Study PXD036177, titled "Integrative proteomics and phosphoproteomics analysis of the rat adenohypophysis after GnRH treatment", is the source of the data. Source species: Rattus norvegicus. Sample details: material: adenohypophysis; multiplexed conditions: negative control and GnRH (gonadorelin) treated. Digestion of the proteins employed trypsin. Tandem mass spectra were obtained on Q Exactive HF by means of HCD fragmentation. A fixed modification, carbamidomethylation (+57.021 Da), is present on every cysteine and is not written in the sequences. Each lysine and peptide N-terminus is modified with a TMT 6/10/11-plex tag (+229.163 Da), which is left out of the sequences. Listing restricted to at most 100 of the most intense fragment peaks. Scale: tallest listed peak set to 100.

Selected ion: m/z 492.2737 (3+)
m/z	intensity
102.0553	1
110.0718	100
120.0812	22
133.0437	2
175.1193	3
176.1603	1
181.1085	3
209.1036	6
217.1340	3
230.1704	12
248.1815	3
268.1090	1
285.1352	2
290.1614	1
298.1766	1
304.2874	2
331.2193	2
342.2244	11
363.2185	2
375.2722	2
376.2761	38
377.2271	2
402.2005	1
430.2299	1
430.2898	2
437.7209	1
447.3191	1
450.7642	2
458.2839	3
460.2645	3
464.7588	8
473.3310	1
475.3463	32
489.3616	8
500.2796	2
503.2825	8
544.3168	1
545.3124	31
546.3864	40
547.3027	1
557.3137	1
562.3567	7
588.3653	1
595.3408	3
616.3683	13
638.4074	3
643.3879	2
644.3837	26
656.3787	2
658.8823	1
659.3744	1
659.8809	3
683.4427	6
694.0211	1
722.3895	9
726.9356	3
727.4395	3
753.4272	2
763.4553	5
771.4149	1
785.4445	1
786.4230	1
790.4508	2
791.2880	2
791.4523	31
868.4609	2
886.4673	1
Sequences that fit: {"SWIHCWK": 0.99}
PTMs: only the fixed ones
Monoisotopic mass: 1473.7957 Da
Precursor mass error: +2.4 ppm
Matched intensity: 38%
Cleavages seen: 5 of 6
Organism: Rattus norvegicus
Order not shown by the fragments: S1-W2
Matched peaks:
| m/z | ion |
|---|---|
| 110.0718 | imm(H) |
| 133.0437 | imm(C(cam)) |
| 230.1704 | tag ion |
| 376.2761 | y1 |
| 430.2299 | y4++ |
| 503.2825 | b2 |
| 562.3567 | y2 |
| 588.3653 | a3 |
| 616.3683 | b3 |
| 722.3895 | y3 |
| 753.4272 | b4 |